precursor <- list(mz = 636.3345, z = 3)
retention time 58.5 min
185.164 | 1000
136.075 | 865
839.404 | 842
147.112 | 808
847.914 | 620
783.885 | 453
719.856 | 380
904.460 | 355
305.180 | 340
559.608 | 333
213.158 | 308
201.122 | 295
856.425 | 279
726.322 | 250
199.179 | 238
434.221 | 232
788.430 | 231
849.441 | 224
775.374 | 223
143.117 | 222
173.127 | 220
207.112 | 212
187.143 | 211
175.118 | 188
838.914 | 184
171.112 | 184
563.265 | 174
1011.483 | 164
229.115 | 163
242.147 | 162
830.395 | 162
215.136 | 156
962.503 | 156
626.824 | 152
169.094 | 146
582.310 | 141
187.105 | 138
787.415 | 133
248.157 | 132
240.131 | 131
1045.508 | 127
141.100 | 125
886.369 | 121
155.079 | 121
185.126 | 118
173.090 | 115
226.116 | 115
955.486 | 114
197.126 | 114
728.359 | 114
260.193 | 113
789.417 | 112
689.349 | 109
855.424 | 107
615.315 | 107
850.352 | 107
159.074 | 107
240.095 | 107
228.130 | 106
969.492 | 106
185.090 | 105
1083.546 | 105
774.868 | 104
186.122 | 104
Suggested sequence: VLQQGLRTGDIYEEGTK
Reliability: very high, 99%
Alternative assignments: none
Modifications: none
Share of listed intensity explained: 57%
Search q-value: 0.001
Neutral mass: 1905.982 Da
Peak labels:
mz,ion
136.075,immonium Y
143.117,GL-CO internal
147.112,y(1)
159.074,TG internal
171.112,GL internal
185.164,a(2)
201.122,DI-CO internal
213.158,b(2)
229.115,DI internal
242.147,LQ internal
248.157,y(2)
305.180,y(3)
434.221,y(4)
563.265,y(5)
719.856,y(13) 2+
726.322,y(6)
775.374,y(14)-NH3 2+
783.885,y(14) 2+
838.914,y(15)-H2O 2+
839.404,y(7)
847.914,y(15) 2+
904.460,y(16) 2+

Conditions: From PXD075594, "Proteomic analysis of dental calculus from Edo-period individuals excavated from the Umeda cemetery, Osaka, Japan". Conditions of this sample: organism: Homo sapiens; material: dental calculus (archaeological). The enzyme used for digestion was trypsin. Precursors were fragmented using HCD; instrument: Q Exactive Plus.